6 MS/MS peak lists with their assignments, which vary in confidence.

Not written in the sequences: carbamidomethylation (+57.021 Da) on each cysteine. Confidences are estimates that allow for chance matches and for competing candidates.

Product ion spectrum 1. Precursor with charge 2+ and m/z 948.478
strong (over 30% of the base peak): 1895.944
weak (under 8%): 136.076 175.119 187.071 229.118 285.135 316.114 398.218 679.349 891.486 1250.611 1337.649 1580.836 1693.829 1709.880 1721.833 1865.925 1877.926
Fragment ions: y1 at 175.119, y6 at 679.349, y14 at 1580.836, y15 at 1709.880, b2 at 187.071, b3 at 316.114, b16 at 1721.833, y11-NH3 at 1250.611, y12-NH3 at 1337.649, a16 at 1693.829, precursor at 1895.944, Y immonium at 136.076
Candidate: GEELLSPLNLEQAAYAR, carrying a sodium ion in place of a proton (+21.982 Da) at an undetermined site
Reliability: low, 40%
Other candidates: other (low, 60%)

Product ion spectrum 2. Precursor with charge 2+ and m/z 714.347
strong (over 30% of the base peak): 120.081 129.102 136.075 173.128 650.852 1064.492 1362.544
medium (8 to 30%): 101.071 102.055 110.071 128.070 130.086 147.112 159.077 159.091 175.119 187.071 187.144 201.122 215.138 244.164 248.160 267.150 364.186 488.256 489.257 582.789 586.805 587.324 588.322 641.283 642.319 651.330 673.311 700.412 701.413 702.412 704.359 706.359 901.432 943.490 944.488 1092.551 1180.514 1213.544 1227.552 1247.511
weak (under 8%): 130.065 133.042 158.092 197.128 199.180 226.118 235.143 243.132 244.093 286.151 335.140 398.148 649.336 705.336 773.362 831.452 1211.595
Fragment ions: y1 at 147.112, y2 at 248.160, y5 at 641.283, y7 at 901.432, y8 at 1064.492, y9 at 1227.552, b2 at 201.122, b3 at 364.186, b9 at 1180.514, y1-H2O at 129.102, y1-NH3 at 130.086, a2 at 173.128, precursor-H2O²⁺ at 705.336, Q immonium at 101.071, F immonium at 120.081, Y immonium at 136.075
Candidate: SLYYFIQQDTK and a sodium ion in place of a proton (+21.982 Da), position not fixed by the fragments
Reliability: high, 90%
Other candidates: n/a

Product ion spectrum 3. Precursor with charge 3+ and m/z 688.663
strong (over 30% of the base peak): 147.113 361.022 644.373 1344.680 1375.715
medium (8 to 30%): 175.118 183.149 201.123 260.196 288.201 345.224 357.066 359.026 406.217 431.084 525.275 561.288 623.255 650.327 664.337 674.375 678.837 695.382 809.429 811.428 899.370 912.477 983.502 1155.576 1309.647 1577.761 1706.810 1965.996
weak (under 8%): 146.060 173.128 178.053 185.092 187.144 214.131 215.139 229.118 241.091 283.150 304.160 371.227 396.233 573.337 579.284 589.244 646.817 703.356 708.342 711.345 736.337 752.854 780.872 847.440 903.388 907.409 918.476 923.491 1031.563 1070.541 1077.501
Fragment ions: y1 at 147.113, y2 at 260.196, y5 at 561.288, y6 at 674.375, y7 at 811.428, y7²⁺ at 406.217, y8 at 912.477, y9 at 983.502, y10 at 1070.541, y11²⁺ at 579.284, b2 at 214.131, b5 at 623.255, b6 at 736.337, b8 at 907.409, b15²⁺ at 780.872, y3-H2O at 371.227, b3-H3PO4 at 283.150, b4-H3PO4 at 396.233, b5-H3PO4 at 525.275, b7-H3PO4 at 695.382, b8-H3PO4 at 809.429, b12-H3PO4 at 1155.576, b13-H3PO4²⁺ at 646.817, b14-H3PO4²⁺ at 703.356, b16-H3PO4 at 1577.761, b17-H3PO4 at 1706.810, a6 at 708.342
Candidate: RGS[+79.9663]LELGNSSATHLGDELK
Reliability: very high, 98%
Other candidates: n/a

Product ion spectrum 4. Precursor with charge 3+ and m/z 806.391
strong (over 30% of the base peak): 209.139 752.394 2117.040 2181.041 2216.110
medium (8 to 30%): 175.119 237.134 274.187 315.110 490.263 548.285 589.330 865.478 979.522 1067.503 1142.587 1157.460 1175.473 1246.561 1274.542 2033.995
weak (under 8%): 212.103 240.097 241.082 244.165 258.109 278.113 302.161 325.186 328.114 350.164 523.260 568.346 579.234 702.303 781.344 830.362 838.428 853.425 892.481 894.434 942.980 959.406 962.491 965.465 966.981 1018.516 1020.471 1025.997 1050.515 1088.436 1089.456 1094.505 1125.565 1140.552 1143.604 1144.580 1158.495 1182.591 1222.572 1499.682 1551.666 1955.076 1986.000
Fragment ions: y1 at 175.119, y2 at 274.187, y4 at 490.263, y5 at 589.330, y6 at 752.394, y7 at 865.478, y8 at 979.522, y9 at 1142.587, b6 at 702.303, b7 at 830.362, b8 at 959.406, b9 at 1088.436, b10 at 1175.473, b11 at 1274.542, b13 at 1551.666, y8-NH3 at 962.491, y9-NH3 at 1125.565, b10-H2O at 1157.460, b10-H2O²⁺ at 579.234, a11 at 1246.561
Candidate: SAEREEQEESVYNLYVSEVR selected as M+1
Reliability: high, 90%
Other candidates: n/a

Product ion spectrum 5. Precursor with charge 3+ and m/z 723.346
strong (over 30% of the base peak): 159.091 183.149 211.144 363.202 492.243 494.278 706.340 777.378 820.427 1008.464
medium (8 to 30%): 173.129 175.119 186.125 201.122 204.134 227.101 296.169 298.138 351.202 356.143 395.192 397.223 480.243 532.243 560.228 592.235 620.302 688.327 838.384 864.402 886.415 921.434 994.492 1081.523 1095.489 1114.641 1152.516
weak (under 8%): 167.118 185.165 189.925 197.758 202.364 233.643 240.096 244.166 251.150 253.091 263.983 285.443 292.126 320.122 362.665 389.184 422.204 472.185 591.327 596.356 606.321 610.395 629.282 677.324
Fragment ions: y3 at 351.202, y4 at 480.243, y6 at 706.340, y7 at 777.378, y8 at 864.402, y9 at 921.434, y10 at 1008.464, y11 at 1095.489, y12 at 1152.516, y18²⁺ at 886.415, b2 at 211.144, b3 at 397.223, b4 at 494.278, b5 at 591.327, y6-H2O at 688.327, a2 at 183.149, PE internal at 227.101, PAE internal at 298.138, PEE internal at 356.143, PPPA internal at 363.202, PPAE internal at 395.192, PPPAE internal at 492.243, PPPAEQ internal at 620.302, W immonium at 159.091
Candidate: [+26.0157]-IAWPPPAEQGSSGSAPEEGFK
Reliability: high, 90%
Other candidates: n/a

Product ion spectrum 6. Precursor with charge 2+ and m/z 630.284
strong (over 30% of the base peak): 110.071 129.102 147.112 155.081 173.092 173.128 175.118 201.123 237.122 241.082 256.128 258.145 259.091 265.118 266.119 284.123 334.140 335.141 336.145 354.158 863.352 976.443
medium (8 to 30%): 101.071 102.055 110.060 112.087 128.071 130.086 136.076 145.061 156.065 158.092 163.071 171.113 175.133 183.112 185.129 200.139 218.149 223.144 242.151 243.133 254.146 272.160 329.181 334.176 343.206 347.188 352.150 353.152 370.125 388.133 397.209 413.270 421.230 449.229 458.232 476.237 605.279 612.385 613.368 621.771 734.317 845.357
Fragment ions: y1 at 147.112, y2 at 218.149, y3 at 347.188, y4 at 476.237, y5 at 605.279, y6 at 734.317, y7 at 863.352, y8 at 976.443, b1 at 156.065, b2 at 284.123, b3 at 397.209, y1-H2O at 129.102, y1-NH3 at 130.086, y2-H2O at 200.139, y2-NH3 at 201.123, y3-H2O at 329.181, y7-H2O at 845.357, a1 at 128.071, a2 at 256.128, precursor-NH3²⁺ at 621.771, EEE-H2O internal at 370.125, EEE internal at 388.133, Q immonium at 101.071, E immonium at 102.055
Candidate: [+26.0157]-EQLEEEEEAK
Reliability: high, 90%
Other candidates: n/a

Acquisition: Origin (species): Rattus norvegicus. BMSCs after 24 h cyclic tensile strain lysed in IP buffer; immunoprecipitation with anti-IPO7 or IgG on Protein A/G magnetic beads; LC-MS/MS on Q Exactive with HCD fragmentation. Digestion of the proteins employed trypsin. Acquisition instrument: Q Exactive. Multiply charged fragments may be listed at their singly charged m/z, since the data were charge-deconvoluted.